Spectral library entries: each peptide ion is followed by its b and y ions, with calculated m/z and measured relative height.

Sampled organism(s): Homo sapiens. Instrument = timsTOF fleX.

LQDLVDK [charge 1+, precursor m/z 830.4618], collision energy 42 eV
-----
357.18;16.8 (b3)
361.21;39.4 (y3)
470.26;49.7 (b4)
474.29;36.8 (y4)
569.33;38.7 (b5)
589.32;100.0 (y5)
684.36;29.0 (b6)
-----

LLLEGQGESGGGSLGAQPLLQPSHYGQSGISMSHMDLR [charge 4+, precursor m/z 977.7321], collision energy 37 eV
-----
288.20;55.3 (y2)
340.26;71.8 (b3)
469.30;76.5 (b4)
534.27;100.0 (y4)
654.38;34.1 (b6)
889.40;28.2 (y7)
927.48;69.4 (b9)
951.93;87.1 (y17^2)
984.50;50.6 (b10)
1072.50;94.1 (y19^2)
1241.60;49.4 (y22^2)
1305.63;70.6 (y24^2)
1426.72;31.8 (b16)
-----

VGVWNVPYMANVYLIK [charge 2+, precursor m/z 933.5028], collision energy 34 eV
-----
442.24;70.2 (b4)
536.34;41.0 (y4)
556.29;42.5 (b5)
655.36;100.0 (b6)
749.46;46.3 (y6)
752.41;8.2 (b7)
820.49;48.5 (y7)
1114.60;9.0 (y9)
1117.55;32.8 (b10)
1211.65;37.3 (y10)
-----

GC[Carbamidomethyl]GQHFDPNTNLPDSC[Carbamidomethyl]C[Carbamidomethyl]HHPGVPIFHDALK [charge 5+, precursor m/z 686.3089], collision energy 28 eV
-----
470.77;68.2 (y8^2)
507.20;54.2 (b9^2)
557.72;100.0 (b10^2)
583.32;44.1 (y5)
597.34;50.3 (y11^2)
614.74;72.6 (b11^2)
665.87;30.7 (y12^2)
671.29;88.8 (b12^2)
687.27;23.5 (b6)
730.39;27.9 (y6)
802.29;37.4 (b7)
937.94;38.0 (y16^2)
940.53;33.5 (y8)
995.46;39.7 (y17^2)
1013.39;49.7 (b9)
1193.67;31.3 (y11)
1228.48;10.6 (b11)
1341.56;10.6 (b12)
-----

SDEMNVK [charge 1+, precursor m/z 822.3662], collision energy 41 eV
-----
360.22;73.9 (y3)
491.26;100.0 (y4)
577.19;79.5 (b5)
620.31;48.9 (y5)
676.26;90.9 (b6)
-----

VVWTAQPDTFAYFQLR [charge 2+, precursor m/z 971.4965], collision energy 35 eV
-----
385.22;24.6 (b3)
486.27;61.4 (b4)
557.31;33.3 (b5)
563.33;53.5 (y4)
685.37;100.0 (b6)
726.39;17.5 (y5)
797.43;26.3 (y6)
944.50;41.2 (y7)
1145.56;57.0 (b10)
1257.63;45.6 (y10)
1385.68;45.6 (y11)
1456.72;43.0 (y12)
-----

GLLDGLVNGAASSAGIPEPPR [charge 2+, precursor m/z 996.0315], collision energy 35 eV
-----
369.22;50.0 (y3)
595.32;100.0 (y5)
668.40;18.2 (b7)
708.40;36.5 (y6)
765.43;66.2 (y7)
782.44;24.3 (b8)
836.46;58.1 (y8)
910.50;42.6 (b10)
923.49;55.4 (y9)
1209.62;29.7 (y13)
1283.66;26.3 (b15)
1396.74;6.8 (b16)
-----

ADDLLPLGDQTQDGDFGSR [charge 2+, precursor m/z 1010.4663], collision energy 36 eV
-----
302.10;55.4 (b3)
415.18;68.4 (b4)
466.24;41.7 (y4)
528.27;100.0 (b5)
625.32;59.0 (b6)
738.40;18.0 (b7)
795.42;33.8 (b8)
881.37;22.3 (y8)
1038.51;29.5 (b10)
1110.48;35.3 (y10)
1225.51;38.8 (y11)
1267.62;20.1 (b12)
1282.53;35.3 (y12)
1382.64;36.0 (b13)
1492.67;7.9 (y14)
-----

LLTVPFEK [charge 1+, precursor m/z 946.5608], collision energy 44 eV
-----
427.29;51.1 (b4)
520.28;66.3 (y4)
619.34;100.0 (y5)
720.39;68.5 (y6)
800.46;40.2 (b7)
-----

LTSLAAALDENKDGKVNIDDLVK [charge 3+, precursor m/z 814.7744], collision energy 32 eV
-----
246.18;53.1 (y2)
302.17;75.8 (b3)
474.29;35.2 (y4)
486.29;33.6 (b5)
522.31;33.6 (y9^2)
550.82;93.8 (y10^2)
557.33;46.9 (b6)
589.32;26.6 (y5)
628.37;35.9 (b7)
793.92;53.9 (y14^2)
813.94;32.0 (b16^2)
816.45;78.1 (y7)
851.44;79.7 (y15^2)
856.48;34.4 (b9)
907.98;28.9 (y16^2)
915.51;34.4 (y8)
943.50;60.9 (y17^2)
979.02;64.1 (y18^2)
985.02;57.0 (b19^2)
1014.53;58.6 (y19^2)
1042.53;7.8 (b20^2)
1071.08;53.1 (y20^2)
1099.07;50.8 (b21^2)
1099.56;37.5 (b11)
1114.59;100.0 (y21^2)
1165.12;21.1 (y22^2)
1342.68;25.0 (b13)
-----